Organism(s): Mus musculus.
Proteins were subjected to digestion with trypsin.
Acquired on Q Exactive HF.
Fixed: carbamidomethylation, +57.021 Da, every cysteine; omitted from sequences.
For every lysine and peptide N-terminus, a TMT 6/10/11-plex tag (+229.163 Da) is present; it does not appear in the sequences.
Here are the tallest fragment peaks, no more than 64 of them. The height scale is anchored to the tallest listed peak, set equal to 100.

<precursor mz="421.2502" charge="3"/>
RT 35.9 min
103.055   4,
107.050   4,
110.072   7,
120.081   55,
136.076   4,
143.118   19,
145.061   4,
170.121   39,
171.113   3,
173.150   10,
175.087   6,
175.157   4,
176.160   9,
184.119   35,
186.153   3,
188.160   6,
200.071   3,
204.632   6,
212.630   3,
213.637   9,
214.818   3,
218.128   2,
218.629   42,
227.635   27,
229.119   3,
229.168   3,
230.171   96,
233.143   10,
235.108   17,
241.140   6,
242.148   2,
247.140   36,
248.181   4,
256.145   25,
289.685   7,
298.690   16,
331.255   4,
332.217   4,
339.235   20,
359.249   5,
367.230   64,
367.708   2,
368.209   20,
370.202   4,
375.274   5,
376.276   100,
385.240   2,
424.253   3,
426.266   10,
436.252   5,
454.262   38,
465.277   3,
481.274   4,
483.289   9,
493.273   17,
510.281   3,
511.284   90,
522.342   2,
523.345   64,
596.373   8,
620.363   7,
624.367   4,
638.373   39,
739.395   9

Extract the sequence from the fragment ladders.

A neutral mass of 1260.729 Da follows from the precursor at m/z 421.2502 with charge 3+.

y series, read from the C-terminus, starting from water plus a proton (19.018):
y1 376.276: +357.258 = K(+229.16)
y2 523.345: +147.069 = F
y3 638.373: +115.028 = D
MH+ exceeds the last y ion by 623.36, corresponding to a gap that this step does not resolve

b ions: N-terminus first, starting mass one proton (1.007):
b1 367.230: +366.223 = H with the terminal +229.16
b2 454.262: +87.032 = S
b3 511.284: +57.022 = G
b4 624.367: +113.083 = L/I
b5 739.395: +115.028 = D
MH+ - H2O - last b ion: 504.33 = maybe F + K(+229.16); order not shown

Answer: the peptide is HSGIDFK, with calculated mass 1260.723 Da. These steps cannot tell L from I.

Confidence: confident, 99%
Ions assigned: 376.28 y1, 523.35 y2, 638.37 y3, 367.23 b1, 184.12 b1^2, 454.26 b2, 227.64 b2^2, 511.28 b3, 256.15 b3^2, 624.37 b4, 739.40 b5, 370.20 b5^2, 359.25 y1-NH3, 620.36 y3-H2O, 436.25 b2-H2O, 218.63 b2-H2O^2, 493.27 b3-H2O, 247.14 b3-H2O^2, 339.24 a1, 426.27 a2, 483.29 a3, 596.37 a4, 143.12 GI-CO internal, 145.06 SG internal, 171.11 GI internal, 229.12 ID internal, 110.07 imm H, 120.08 imm F, 230.17 whole tag